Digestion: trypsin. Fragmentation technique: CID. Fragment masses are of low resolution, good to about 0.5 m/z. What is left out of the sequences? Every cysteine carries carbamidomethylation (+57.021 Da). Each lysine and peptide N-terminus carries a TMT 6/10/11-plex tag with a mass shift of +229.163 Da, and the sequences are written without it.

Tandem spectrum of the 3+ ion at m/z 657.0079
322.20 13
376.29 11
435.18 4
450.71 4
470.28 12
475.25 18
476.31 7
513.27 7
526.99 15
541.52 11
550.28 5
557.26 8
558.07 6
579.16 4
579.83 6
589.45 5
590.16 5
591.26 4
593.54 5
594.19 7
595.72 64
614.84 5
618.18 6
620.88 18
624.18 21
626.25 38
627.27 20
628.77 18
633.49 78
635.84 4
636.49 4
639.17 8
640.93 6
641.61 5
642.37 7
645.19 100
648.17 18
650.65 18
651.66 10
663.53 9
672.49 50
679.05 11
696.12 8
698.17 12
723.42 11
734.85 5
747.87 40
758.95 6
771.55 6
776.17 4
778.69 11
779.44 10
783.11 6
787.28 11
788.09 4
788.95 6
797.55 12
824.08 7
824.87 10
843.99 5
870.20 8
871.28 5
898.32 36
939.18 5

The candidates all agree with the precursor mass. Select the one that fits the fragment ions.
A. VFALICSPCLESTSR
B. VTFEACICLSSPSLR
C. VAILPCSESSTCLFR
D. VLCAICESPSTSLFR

Option: C; peptide: VAILPCSESSTCLFR.

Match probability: 0.99
Annotated peaks:
m/z 672.49: y11²⁺
m/z 626.25: b4
m/z 898.32: b14²⁺
m/z 624.18: y10²⁺
m/z 627.27: b4 isotope
m/z 322.20: y2
m/z 723.42: b5
m/z 541.52: b8-H2O²⁺
m/z 824.87: b13²⁺
m/z 870.20: y7
m/z 513.27: b3
m/z 550.28: b8²⁺
m/z 871.28: y7 isotope
m/z 435.18: y3